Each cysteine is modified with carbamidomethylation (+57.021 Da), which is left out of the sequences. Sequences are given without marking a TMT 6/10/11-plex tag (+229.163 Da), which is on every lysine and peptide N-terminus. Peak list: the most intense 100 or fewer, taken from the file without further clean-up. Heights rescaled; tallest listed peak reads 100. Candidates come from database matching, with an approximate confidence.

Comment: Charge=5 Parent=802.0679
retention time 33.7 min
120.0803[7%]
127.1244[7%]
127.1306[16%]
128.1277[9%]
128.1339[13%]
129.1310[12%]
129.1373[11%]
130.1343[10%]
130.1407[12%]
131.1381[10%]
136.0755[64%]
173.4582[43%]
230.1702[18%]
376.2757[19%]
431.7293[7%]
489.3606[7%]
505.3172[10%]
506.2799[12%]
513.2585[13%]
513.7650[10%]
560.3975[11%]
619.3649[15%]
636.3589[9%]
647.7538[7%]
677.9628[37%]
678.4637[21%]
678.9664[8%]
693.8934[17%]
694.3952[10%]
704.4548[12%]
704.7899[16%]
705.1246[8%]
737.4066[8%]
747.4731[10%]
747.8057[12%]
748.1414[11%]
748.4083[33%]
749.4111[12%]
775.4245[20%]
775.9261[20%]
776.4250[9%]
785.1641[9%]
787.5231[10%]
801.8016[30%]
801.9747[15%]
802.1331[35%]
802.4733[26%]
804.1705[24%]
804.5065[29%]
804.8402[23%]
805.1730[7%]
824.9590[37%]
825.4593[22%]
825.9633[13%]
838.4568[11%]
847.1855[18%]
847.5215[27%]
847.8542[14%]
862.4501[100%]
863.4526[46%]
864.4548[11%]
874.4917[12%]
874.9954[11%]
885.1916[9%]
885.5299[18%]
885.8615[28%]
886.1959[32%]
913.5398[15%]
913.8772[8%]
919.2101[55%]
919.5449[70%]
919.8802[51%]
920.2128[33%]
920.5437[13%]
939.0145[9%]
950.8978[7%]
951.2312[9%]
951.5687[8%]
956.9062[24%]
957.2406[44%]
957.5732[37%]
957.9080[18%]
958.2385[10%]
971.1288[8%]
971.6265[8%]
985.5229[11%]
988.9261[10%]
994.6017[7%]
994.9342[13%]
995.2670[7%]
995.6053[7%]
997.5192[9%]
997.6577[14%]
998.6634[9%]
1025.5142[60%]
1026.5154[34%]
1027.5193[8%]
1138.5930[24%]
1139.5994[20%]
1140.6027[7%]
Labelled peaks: y1 +K at 376.28, y2 +L at 489.36, y3 +A at 560.40, y6 +GAV at 787.52, y8 +PL at 997.66, y9^2 +K at 677.96, y12^2 +NKD at 971.13, y12^3 at 647.75, y14^3 +AV at 704.45, y15^3 +E at 747.47, y16^3 +L at 785.16, y17^3 +G at 804.17, y18^3 +E at 847.19, y19^3 +D at 885.53, y20^3 +T at 919.21, y21^3 +L at 956.91, y22^3 +L at 994.60, b2 +EF at 506.28, b3 +L at 619.36, b4 +E at 748.41, b5 +N at 862.45, b6 +Y at 1025.51, b7 +L at 1138.59, a6 at 997.52, F immonium at 120.08, Y immonium at 136.08, whole tag at 230.17, tag reporter at 127.12, tag reporter at 127.13, tag reporter at 128.13, tag reporter at 128.13, tag reporter at 129.13, tag reporter at 129.14, tag reporter at 130.13, tag reporter at 130.14, tag reporter at 131.14, y9^2 13C at 678.46, y9^2 13C2 at 678.97, y14^3 13C at 704.79, y14^3 13C2 at 705.12, y15^3 13C at 747.81, y15^3 13C2 at 748.14, b4 13C at 749.41, y17^3 13C at 804.51, y17^3 13C2 at 804.84, y17^3 13C3 at 805.17, y18^3 13C at 847.52, y18^3 13C2 at 847.85, b5 13C at 863.45, b5 13C2 at 864.45, y19^3 13C at 885.86, y19^3 13C2 at 886.20, y20^3 13C at 919.54, y20^3 13C2 at 919.88, y20^3 13C3 at 920.21, y21^3 13C at 957.24, y21^3 13C2 at 957.57, y21^3 13C3 at 957.91, y12^2 13C at 971.63, y22^3 13C at 994.93, y22^3 13C2 at 995.27, y22^3 13C3 at 995.61, y8 13C at 998.66, b6 13C at 1026.52, b6 13C2 at 1027.52, b7 13C at 1139.60, b7 13C2 at 1140.60
Candidates:
  EFLENYLLTDEGLEAVNKDKPLGAVALK, probability 0.99
PTMs: only the fixed ones | Formula: C172[13C]16H305N37[15N]4O53 | Monoisotopic mass: 4005.2850 Da | Error: +4.5 ppm | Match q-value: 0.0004 | Precursor neutral mass: 4005.303 Da | Order taken from the database: E1-F2, A15-V16, N17-D19, P21-L22, G23-V25

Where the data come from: Organism: Homo sapiens. The sample: material: sperm from semen; clinical group: normal. Digestion enzyme: trypsin. Instrument: Orbitrap Fusion, HCD.